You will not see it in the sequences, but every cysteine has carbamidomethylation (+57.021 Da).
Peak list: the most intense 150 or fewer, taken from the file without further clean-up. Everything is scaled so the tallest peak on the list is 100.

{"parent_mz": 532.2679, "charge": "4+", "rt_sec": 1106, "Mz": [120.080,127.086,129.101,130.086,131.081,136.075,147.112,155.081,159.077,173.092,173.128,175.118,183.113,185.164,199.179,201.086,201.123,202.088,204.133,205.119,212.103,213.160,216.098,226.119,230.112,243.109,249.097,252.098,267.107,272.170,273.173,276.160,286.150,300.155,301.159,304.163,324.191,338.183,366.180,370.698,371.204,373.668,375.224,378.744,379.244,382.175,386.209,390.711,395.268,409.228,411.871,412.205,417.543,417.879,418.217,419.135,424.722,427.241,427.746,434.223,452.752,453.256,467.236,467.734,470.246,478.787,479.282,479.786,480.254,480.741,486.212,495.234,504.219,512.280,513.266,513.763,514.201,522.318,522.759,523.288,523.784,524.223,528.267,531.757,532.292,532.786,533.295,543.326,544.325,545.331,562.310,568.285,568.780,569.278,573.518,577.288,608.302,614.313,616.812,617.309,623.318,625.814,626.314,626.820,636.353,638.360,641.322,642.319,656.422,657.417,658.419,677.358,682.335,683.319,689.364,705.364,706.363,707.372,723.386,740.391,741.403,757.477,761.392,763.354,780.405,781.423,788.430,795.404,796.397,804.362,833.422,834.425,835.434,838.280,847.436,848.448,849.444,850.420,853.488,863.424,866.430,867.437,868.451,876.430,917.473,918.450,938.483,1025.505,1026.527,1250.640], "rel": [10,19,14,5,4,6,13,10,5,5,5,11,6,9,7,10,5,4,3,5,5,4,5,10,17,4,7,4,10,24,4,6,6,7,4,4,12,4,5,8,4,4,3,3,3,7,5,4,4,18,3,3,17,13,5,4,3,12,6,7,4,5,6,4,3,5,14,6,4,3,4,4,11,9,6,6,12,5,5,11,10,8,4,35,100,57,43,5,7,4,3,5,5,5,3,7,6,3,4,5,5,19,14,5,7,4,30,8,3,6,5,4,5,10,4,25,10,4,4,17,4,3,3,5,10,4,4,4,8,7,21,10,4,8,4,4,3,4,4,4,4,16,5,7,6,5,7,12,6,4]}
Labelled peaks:
- a2, 127.09
- b2, 155.08
- y1, 175.12
- y3^2+, 205.12
- internal-AAS-H2O, 212.10
- internal-ASG, 216.10
- internal-AAS, 230.11
- b3-NH3, 252.10
- y2, 272.17
- y2 iso1, 273.17
- internal-SHL, 338.18
- b8-NH3^2+, 373.67
- b8^2+, 382.18
- y7^2+, 390.71
- y3, 409.23
- y12^3+, 417.54
- y12^3+ iso1, 417.88
- y12^3+ iso2, 418.22
- y8^2+, 434.22
- y10^2+, 513.27
- y10^2+ iso1, 513.76
- y4, 522.32
- y11-H2O^2+, 568.29
- y11-NH3^2+, 568.78
- y11-NH3^2+ iso1, 569.28
- y11^2+, 577.29
- y12-H2O^2+, 616.81
- y12-NH3^2+, 617.31
- y12^2+, 625.81
- y12^2+ iso1, 626.31
- y12^2+ iso2, 626.82
- y5, 636.35
- y6-H2O, 705.36
- y6-H2O iso1, 706.36
- y6-H2O iso2, 707.37
- y6, 723.39
- b8, 763.35
- y7, 780.41
- y8-NH3, 850.42
- y8, 867.44
- b9, 876.43
- y9, 938.48
- y10, 1025.51
Assignment: GPNQAASHLPQSASGSNIHPR - firm
Modifications: none | Elemental formula: C88H140N32O30 | Calculated mass: 2125.0413 Da | Precursor error: +0.6 ppm | Backbone bonds with an ion: 14 of 20 | Source protein: Serine/threonine-protein kinase plk-1 (plk-1, P34331) | Residues: 627-647 | Observed mass: 2125.042 Da

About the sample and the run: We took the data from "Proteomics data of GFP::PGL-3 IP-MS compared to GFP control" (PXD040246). This one is from Caenorhabditis elegans. Recorded for this sample: material: embryos; treatment: heat stress (26 °C); extract: GFP-Trap immunoprecipitation. The proteins underwent trypsin digestion. Fragmentation: HCD; instrument: Orbitrap Exploris 480.